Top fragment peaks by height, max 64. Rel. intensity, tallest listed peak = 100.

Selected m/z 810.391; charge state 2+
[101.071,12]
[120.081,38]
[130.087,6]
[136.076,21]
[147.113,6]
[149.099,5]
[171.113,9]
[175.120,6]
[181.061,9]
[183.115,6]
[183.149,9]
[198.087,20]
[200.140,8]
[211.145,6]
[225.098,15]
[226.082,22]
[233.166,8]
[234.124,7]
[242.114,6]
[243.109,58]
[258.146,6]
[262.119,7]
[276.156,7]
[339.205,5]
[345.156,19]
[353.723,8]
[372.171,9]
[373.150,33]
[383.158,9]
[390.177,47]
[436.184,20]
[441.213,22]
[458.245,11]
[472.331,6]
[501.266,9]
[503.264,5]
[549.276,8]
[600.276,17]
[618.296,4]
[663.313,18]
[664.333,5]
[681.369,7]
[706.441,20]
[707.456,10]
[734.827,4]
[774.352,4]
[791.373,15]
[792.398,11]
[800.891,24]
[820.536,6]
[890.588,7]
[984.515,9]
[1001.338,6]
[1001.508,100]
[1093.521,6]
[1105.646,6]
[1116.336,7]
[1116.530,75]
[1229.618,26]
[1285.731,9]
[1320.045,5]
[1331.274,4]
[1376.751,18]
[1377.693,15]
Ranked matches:
1. QNFIDPLQNLC(+57.02)EK as its M+1 isotope (confidence 0.90)
PTMs: carbamidomethylation on C11
Backbone bonds with an ion: 9 of 12
Observed mass: 1618.767 Da (M+1 peak)
Order not shown by the fragments: Q1-N2, P6-L7, N9-L10
Annotation:
  101.071 a1
  120.081 imm F
  130.087 y1-NH3
  147.113 y1
  183.149 int PL-CO
  211.145 int PL
  225.098 b2-H2O
  226.082 b2-NH3
  234.124 int NF-CO
  243.109 b2
  258.146 y2-H2O
  262.119 int NF
  276.156 y2
  339.205 int PLQ
  373.150 b3-NH3
  390.177 b3
  436.184 y3
  503.264 b4
  600.276 b5-H2O
  663.313 y5
  774.352 y6-NH3
  791.373 y6
  800.891 parent-H2O(2+)
  1001.508 y8
  1116.530 y9
  1229.618 y10

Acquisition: The sample material stems from Homo sapiens. Proteolytic enzyme: trypsin. Precursors were fragmented using HCD.